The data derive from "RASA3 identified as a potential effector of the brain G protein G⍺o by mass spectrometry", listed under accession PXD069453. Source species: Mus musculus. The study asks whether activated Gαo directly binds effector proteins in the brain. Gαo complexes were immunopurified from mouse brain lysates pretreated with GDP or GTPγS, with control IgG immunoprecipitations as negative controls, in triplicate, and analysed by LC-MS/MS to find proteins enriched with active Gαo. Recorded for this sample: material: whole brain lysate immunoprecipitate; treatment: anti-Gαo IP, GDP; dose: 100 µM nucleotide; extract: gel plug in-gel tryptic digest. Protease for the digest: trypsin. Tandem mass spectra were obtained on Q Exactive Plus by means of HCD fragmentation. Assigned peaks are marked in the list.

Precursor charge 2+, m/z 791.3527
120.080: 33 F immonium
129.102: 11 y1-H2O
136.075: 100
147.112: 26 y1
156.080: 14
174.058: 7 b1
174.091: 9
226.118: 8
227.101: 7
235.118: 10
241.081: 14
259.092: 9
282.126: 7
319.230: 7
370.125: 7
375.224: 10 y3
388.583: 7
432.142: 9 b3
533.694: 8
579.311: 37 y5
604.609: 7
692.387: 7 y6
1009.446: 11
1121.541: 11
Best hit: (+42.01)-MEEEEEAIGFLDK (firm)
Theoretical neutral mass: 1580.6916 Da
Intensity explained: 37%
Cleavages seen: 6 of 12
Precursor neutral mass: 1580.691 Da